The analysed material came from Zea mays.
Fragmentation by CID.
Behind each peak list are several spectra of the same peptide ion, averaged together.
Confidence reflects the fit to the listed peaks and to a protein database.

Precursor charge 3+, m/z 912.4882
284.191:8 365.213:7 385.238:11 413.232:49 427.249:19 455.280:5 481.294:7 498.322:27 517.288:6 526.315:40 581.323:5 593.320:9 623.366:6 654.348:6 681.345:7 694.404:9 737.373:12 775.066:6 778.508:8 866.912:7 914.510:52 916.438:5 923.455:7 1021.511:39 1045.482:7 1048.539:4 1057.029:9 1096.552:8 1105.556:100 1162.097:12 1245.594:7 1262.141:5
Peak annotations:
517.288  y4
654.348  y5 +H
916.438  y7 +DF
1045.482  y8 +E
1245.594  y10 +TV
866.912  y15++
923.455  y16++ +L
1021.511  y18++ +PV
1057.029  y19++ +A
1105.556  y20++ +P
1162.097  y21++ +L
1262.141  y23++ +AE
284.191  b3 +VLA
413.232  b4 +E
526.315  b5 +L
623.366  b6 +P
694.404  b7 +A
1096.552  y20-H2O++
385.238  a4
498.322  a5
365.213  int(PAPV)
427.249  int(LAEL)
593.320  int(PAPVLN(+0.98))
Candidate: VLAELPAPVLN(+0.98)GTTLTVEDFHQELK, 99%
Modifications: deamidation on N11
Molecular formula: C124H199N29O40
Calculated monoisotopic mass: 2734.4429 Da
Matched intensity: 79%